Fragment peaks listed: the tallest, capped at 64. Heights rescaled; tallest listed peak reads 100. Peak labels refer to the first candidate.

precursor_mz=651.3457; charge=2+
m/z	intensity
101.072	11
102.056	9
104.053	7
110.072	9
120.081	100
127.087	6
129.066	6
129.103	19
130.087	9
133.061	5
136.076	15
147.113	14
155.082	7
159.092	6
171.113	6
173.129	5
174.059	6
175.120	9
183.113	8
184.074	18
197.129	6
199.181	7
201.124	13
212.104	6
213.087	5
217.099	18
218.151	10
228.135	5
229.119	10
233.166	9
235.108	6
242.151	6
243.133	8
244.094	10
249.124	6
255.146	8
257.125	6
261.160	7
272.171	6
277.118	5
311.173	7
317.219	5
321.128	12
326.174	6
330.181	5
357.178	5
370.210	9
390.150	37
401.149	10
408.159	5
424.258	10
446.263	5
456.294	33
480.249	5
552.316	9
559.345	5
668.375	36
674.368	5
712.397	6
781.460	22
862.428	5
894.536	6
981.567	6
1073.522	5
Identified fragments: y1 +R at 175.120 | y2 +P at 272.171 | y4 +LA at 456.294 | y6 +PD at 668.375 | y7 +L at 781.460 | y8 +I at 894.536 | y9 +S at 981.567 | b1 +[+42.0106]-M at 174.059 | b2 +F at 321.128 | b3 +S at 408.159 | y2-NH3 at 255.146 | y6-NH3^2+ at 326.174 | b3-H2O at 390.150 | int SI-CO at 173.129 | int SI-H2O at 183.113 | int SI at 201.124 | int PD at 213.087 | int FS-H2O at 217.099 | int DL at 229.119 | int FS at 235.108 | imm. M at 104.053 | imm. F at 120.081
Assignment: [+42.0106]-MFSILPDLAPR 0.90
Theoretical neutral mass: 1300.6849 Da; Precursor mass error: -6.2 ppm; Explained intensity: 53%; Cleavages seen: 8 of 10; Protein: Uncharacterized protein (NCU01742, Q7RYK1); Order not fixed by the main ion series: P6-D7, L8-A9

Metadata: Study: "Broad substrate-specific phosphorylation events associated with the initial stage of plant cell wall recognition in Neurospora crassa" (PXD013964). Sample from Neurospora crassa. Sample conditions: strain: FGSC 2489; genotype: wild type; medium: Vogel's salts, pre-grown on 2% sucrose; treatment: cellobiose; dose: 0.5%; time: 2 minute. The digestion used trypsin. Measurements were performed with Q Exactive as the instrument.